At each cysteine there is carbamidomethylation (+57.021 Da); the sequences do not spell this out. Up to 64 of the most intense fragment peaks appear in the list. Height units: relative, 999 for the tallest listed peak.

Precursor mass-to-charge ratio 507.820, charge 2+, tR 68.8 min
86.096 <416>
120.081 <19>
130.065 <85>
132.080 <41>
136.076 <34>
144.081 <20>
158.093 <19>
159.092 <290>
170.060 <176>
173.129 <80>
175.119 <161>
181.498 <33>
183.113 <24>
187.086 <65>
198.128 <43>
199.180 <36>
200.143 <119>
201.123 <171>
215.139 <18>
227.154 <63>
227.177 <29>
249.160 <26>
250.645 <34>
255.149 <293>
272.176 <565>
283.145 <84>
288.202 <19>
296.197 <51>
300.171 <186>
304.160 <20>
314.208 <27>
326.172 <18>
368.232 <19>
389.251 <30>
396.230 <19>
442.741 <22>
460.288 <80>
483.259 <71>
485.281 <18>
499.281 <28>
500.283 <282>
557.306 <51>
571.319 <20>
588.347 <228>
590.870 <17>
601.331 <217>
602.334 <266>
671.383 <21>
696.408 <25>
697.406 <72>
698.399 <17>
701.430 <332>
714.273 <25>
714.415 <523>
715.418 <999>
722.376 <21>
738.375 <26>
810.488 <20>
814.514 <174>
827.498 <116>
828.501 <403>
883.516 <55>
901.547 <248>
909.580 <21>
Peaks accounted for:
* 86.096 = immonium L/I
* 701.430 = y6
* 901.547 = y8
* 588.347 = y5
* 814.514 = y7
* 201.123 = b2
* 175.119 = y1
* 173.129 = a2
* 460.288 = y4
* 296.197 = b3-18
* 389.251 = y3
* 314.208 = b3
* 183.113 = b2-18
* 571.319 = y5-17
* 158.093 = y1-17
* 288.202 = y2
Call: ISILQATLR (0.99)
Modifications: none
Elemental formula: C45H83N13O13
Theoretical neutral mass: 1013.6233 Da
Share of listed intensity explained: 27%
Backbone bonds with an ion: 8 of 8
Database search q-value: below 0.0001
Source protein: Cell division protein CDC48CY (CDC48CY, A0A125YX45)
Species: Toxoplasma gondii
Precursor neutral mass: 1013.625 Da
Residues the ladder does not order: none
Likely interfering peptide: WLLTPVER, 2+, precursor 507.29. Ions: b2 300.171, y2 304.160, y4 500.283, y5 601.331, y6 714.415, y7 827.498

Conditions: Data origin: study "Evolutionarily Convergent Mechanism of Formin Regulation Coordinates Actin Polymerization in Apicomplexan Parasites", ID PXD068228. Sample source (organism): Toxoplasma gondii ME49. Sample details: strain: ME49; extract: in-gel tryptic digest. Enzymatic digestion was performed using trypsin. Instrument | Orbitrap Eclipse.